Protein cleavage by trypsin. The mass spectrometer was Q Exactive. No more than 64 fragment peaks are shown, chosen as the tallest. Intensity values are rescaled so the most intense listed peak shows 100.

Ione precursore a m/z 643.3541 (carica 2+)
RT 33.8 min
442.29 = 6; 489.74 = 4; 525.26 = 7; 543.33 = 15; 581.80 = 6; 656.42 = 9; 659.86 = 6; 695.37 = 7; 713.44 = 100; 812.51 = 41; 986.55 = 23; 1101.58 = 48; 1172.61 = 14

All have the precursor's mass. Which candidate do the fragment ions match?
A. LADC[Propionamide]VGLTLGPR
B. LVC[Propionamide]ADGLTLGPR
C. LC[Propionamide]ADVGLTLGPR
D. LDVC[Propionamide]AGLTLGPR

(A)
b and y ion matches: 7 for A, 4 for B, 5 for C and 4 for D.

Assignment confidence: probable, 90%
Labelled peaks: y4 (442.29) | y5 (543.33) | y6 (656.42) | y7 (713.44) | y8 (812.51) | y9 (986.55) | y10 (1101.58) | y11 (1172.61)